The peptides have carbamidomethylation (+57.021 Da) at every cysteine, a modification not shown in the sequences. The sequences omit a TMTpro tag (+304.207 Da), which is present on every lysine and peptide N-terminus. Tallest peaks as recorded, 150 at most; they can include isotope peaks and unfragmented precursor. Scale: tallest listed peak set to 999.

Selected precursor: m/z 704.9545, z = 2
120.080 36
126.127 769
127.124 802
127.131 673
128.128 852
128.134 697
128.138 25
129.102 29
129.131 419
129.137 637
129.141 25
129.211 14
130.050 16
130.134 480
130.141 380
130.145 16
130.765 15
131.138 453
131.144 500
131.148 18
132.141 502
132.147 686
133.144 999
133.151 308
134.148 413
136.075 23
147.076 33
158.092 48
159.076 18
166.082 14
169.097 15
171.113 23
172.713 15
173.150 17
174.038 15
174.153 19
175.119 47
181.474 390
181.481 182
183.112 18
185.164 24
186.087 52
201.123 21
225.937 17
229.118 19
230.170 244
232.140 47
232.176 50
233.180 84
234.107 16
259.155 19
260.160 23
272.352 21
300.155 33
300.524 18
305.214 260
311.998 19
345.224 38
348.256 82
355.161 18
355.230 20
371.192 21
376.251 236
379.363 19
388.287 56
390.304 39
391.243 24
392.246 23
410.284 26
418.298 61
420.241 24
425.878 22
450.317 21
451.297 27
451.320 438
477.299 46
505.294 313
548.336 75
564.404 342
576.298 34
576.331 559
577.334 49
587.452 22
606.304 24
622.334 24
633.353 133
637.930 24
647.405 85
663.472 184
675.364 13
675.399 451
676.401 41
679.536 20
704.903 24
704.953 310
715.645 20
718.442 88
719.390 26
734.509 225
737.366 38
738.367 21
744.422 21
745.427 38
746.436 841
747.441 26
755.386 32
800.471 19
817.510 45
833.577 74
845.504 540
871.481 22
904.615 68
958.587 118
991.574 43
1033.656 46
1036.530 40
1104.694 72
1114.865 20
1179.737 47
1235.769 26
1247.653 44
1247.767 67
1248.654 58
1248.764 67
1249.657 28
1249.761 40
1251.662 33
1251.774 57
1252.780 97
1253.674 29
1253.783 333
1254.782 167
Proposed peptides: {"AEAVAVLK": 0.99}
Mods: only the fixed ones | Error: -0.1 ppm | Intensity explained: 80% | Bond coverage: 7 of 7 | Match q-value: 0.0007 | Measured neutral mass: 1407.894 Da | Residues whose order the peaks leave open: none
Assigned peaks: tag reporter (126.127); tag reporter (127.124); tag reporter (127.131); tag reporter (128.128); tag reporter (128.134); tag reporter (128.138); tag reporter (129.131); tag reporter (129.137); tag reporter (129.141); tag reporter (130.134); tag reporter (130.141); tag reporter (130.145); tag reporter (131.138); tag reporter (131.144); tag reporter (131.148); tag reporter (132.141); tag reporter (132.147); tag reporter (133.144); tag reporter (133.151); tag reporter (134.148); int AV (171.113); int EAV (300.155); cleaved tag (305.214); a1 (348.256); int EAVA (371.192); b1 (376.251); y1 (451.320); a2 (477.299); b2 (505.294); a3 (548.336); y2 (564.404); b3 (576.331); b3 13C (577.334); a4 (647.405); y3 (663.472); b4 (675.399); b4 13C (676.401); precursor^2 (704.953); a5 (718.442); y4 (734.509); b5 (746.436); b5 13C (747.441); a6 (817.510); y5 (833.577); b6 (845.504); y6 (904.615); b7 (958.587); y7 (1033.656)

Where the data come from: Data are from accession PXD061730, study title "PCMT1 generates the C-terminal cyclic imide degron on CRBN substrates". Organisms in this study: Homo sapiens and Mus musculus. Sample conditions: run type: fraction series; material: hippocampus; tmt channels: wild type and Crbn knockout mice (4 each); fraction: 14. Digestion of the proteins employed trypsin. These are HCD spectra acquired on Orbitrap Eclipse.